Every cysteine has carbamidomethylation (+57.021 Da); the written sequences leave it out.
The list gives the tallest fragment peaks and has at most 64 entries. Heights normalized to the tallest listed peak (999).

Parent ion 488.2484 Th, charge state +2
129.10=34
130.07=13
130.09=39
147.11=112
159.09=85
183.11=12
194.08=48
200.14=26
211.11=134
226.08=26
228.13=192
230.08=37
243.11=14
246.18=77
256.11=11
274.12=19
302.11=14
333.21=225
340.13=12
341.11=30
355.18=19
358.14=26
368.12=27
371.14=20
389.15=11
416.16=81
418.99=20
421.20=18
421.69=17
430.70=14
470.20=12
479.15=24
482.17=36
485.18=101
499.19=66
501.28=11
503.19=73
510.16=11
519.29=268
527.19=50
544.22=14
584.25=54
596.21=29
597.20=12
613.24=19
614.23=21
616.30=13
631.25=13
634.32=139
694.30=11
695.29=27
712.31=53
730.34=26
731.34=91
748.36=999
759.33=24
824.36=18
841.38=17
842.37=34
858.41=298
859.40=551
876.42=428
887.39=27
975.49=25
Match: VQNDWSVK
Estimated confidence: very high, 99%
Close rivals: -
Calculated mass: 974.4821 Da
Mass error: +0.1 ppm
Backbone bonds with an ion: 7 of 7
From protein: 3-hydroxyisobutyryl-CoA hydrolase, mitochondrial (LOC113501448, A0A7E5WCM0)
Residues: 262-269
Organism: Trichoplusia ni
Measured neutral mass: 974.482 Da
Ions assigned: 129.10 -> y1-18, 130.09 -> y1-17, 147.11 -> y1, 159.09 -> W immonium, 200.14 -> a2, 211.11 -> b2-17, 228.13 -> b2, 230.08 -> int(ND), 243.11 -> int(QN), 246.18 -> y2, 256.11 -> int(WS-18), 274.12 -> int(WS), 302.11 -> int(DW), 333.21 -> y3, 358.14 -> int(QND), 371.14 -> int(DWS-18), 389.15 -> int(DWS), 416.16 -> int(NDW), 501.28 -> y4-18, 503.19 -> int(NDWS), 519.29 -> y4, 634.32 -> y5, 712.31 -> b6-18, 731.34 -> y6-17, 748.36 -> y6, 858.41 -> y7-18, 859.40 -> y7-17, 876.42 -> y7, 975.49 -> parent

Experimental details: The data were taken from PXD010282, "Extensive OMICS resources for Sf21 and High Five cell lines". The study covers Spodoptera frugiperda and Trichoplusia ni. Experimental condition: strain: High Five; material: cells; extract: tryptic peptides, high pH reversed-phase prefractionated; method: MaxQuant Andromeda peak list, HCD FTMS. The protein sample was treated with trypsin for digestion. Peaks come from MaxQuant's processed lists, in which most multiply charged fragments are given as 1+.